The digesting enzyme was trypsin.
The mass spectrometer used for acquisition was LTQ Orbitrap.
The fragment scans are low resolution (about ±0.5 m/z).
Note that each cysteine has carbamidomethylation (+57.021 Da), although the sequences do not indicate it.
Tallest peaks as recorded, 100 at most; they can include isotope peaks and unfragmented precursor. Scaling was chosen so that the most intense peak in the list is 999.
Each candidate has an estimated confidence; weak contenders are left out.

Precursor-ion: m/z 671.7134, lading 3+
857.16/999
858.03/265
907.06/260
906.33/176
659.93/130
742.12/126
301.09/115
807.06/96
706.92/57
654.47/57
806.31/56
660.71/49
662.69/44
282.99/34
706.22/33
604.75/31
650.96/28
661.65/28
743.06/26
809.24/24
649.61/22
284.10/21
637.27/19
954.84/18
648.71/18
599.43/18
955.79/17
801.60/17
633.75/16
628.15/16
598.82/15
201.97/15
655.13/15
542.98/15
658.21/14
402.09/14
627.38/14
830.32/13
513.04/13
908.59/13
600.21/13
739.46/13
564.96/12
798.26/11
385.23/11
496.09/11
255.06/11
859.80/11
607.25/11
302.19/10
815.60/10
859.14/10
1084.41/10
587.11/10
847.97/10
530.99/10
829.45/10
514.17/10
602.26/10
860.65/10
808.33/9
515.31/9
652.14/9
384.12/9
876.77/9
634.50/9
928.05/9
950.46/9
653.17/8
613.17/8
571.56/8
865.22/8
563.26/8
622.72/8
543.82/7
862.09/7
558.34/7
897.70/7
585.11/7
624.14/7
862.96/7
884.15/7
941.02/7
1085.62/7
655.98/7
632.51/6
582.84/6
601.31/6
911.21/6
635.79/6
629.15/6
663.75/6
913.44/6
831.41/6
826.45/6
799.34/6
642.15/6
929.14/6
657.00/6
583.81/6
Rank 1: NSVTEADVLPATIQTVVKK
Posterior probability: 99%
Precursor mass error: +1.5 ppm | Intensity explained: 45% | Cleavages seen: 5 of 18 | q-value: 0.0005
Ions assigned: 301.09 b3 | 604.75 y17^3 | 706.92 y13^2 | 742.12 y14^2 | 806.31 y15^2 | 857.16 y16^2 | 906.33 y17^2